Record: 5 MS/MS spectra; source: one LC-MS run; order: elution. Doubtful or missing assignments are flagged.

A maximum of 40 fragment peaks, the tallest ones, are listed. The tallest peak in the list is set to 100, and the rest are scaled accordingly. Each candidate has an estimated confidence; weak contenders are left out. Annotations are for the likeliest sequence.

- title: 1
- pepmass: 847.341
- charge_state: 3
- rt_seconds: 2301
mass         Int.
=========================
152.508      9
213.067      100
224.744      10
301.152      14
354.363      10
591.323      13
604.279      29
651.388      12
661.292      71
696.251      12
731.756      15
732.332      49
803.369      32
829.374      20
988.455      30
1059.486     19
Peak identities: 301.152: b4 | 604.279: y8 | 661.292: y9 | 732.332: y10 | 803.369: y11 | 988.455: y14 | 1059.486: y15
Candidate sequences:
1. SAAASDAGGGDDM(+15.99)AESAAGGAAAGGGGGGGSR as its M+1 isotope (60%)

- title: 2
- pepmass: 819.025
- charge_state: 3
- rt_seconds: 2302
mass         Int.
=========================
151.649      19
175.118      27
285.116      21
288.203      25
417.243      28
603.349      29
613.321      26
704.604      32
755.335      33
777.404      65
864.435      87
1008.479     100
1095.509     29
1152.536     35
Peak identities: 175.118: y1 | 288.203: y2 | 417.243: y3 | 603.349: y5 | 777.404: y7 | 864.435: y8 | 1008.479: y10 | 1095.509: y11 | 1152.536: y12
Candidate sequences:
1. AGASSSSGSSSSSSSSGSGSSSSSVELR as its M+2 isotope (90%)
Organism: Chlamydomonas reinhardtii

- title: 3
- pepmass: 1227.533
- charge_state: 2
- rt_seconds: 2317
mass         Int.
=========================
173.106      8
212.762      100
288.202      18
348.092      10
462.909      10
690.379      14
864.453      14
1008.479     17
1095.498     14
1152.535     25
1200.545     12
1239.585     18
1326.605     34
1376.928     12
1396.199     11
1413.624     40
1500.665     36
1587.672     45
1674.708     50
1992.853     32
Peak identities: 288.202: y2 | 690.379: y6 | 864.453: y8 | 1008.479: y10 | 1152.535: y12 | 1239.585: y13 | 1326.605: y14 | 1413.624: y15 | 1500.665: y16 | 1587.672: y17 | 1674.708: y18 | 1992.853: y22
Candidate sequences:
1. AGASSSSGSSSSSSSSGSGSSSSSVELR as its M+1 isotope (90%)
Organism: Chlamydomonas reinhardtii

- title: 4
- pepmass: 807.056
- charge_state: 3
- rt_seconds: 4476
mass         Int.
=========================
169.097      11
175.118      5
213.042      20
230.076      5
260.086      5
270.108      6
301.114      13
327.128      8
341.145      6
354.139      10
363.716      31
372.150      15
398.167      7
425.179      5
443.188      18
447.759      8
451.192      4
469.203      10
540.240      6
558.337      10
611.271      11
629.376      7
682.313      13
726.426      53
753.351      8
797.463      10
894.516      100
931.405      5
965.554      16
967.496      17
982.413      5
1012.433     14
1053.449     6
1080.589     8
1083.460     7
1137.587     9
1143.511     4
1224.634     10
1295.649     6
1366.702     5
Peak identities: 169.097: int(AP) | 175.118: y1 | 230.076: b3 | 260.086: int(SGD) | 301.114: b4 | 341.145: int(GDAP) | 354.139: b5-18 | 363.716: y7(2+) | 372.150: b5 | 425.179: b6-18 | 443.188: b6 | 447.759: y9(2+) | 469.203: int(PAAGGD) | 540.240: b7 | 558.337: y5 | 611.271: b8 | 629.376: y6 | 682.313: b9 | 726.426: y7 | 797.463: y8 | 894.516: y9 | 965.554: y10 | 982.413: b13 | 1053.449: b14 | 1080.589: y11 | 1137.587: y12 | 1224.634: y13 | 1295.649: y14 | 1366.702: y15
Candidate sequences:
1. GGDAAAPAAGGDAAAASGDAPAPAGGAK(+70.04)R (90%)
Organism: Chlamydomonas reinhardtii

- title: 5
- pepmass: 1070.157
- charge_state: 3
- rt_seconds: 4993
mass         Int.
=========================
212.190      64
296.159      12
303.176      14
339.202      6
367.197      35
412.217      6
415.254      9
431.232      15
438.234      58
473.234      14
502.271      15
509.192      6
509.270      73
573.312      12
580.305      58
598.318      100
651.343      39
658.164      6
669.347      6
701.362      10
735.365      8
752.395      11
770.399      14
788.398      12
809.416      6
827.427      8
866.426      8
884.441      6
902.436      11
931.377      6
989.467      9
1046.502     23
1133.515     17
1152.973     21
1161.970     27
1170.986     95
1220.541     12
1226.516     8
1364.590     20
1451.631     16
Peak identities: 296.159: b3-18 | 303.176: y3 | 367.197: b4-18 | 431.232: y5 | 438.234: b5-18 | 502.271: y6 | 509.270: b6-18 | 573.312: y7 | 580.305: b7-18 | 598.318: b7 | 651.343: b8-18 | 669.347: b8 | 701.362: y9 | 770.399: y10-18 | 788.398: y10 | 884.441: y11-18 | 902.436: y11 | 989.467: y12 | 1046.502: y13 | 1133.515: y14 | 1161.970: y28-18(2+) | 1170.986: y28(2+) | 1220.541: y15 | 1226.516: y29-17(2+) | 1364.590: y17 | 1451.631: y18
Candidate sequences:
1. Q(+0.98)LAAAAAAAQPQDGSSSGSSSGSSSGSNSGAAAGAGAR (90%)
Organism: Chlamydomonas reinhardtii

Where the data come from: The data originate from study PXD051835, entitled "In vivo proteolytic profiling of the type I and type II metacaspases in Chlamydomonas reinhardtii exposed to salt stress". Sample source (organism): Chlamydomonas reinhardtii. Cell lysis, protein N-termini and lysines butyrylated with light (wild type) or heavy 13C4 (mutant) NHS-butyrate, 1:1 mixing, ArgC-like trypsin digestion, SCX N-terminal peptide enrichment, methionine oxidation; nanoLC C18, Q Exactive HF DDA top-8. Proteins were digested with trypsin. The instrument was Q Exactive HF.